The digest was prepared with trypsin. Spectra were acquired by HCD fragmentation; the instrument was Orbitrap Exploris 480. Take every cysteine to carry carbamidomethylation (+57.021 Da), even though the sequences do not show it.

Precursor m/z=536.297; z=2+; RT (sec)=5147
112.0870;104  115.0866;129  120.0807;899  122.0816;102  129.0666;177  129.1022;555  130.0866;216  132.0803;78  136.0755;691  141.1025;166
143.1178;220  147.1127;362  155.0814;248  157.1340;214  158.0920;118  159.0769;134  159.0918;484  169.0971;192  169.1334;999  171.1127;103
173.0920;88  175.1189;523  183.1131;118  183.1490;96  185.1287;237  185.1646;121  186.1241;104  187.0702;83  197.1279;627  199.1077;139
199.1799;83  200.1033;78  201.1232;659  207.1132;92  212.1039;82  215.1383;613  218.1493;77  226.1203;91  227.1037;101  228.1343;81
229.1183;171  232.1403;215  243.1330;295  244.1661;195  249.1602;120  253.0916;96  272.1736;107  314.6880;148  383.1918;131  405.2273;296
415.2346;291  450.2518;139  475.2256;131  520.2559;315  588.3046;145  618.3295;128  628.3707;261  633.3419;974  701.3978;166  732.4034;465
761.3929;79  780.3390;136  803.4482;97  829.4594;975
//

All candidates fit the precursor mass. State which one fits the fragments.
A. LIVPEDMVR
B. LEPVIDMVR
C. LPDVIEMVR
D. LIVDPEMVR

B
Ion matches (b and y): 3 for A, 8 for B, 2 for C and 2 for D.

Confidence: very strong
Annotated peaks:
m/z 112.09: R-NH3 immonium
m/z 158.09: y1-NH3
m/z 175.12: y1
m/z 215.14: a2
m/z 243.13: b2
m/z 405.23: y3
m/z 415.23: y7^2+
m/z 520.26: y4
m/z 633.34: y5
m/z 732.40: y6
m/z 829.46: y7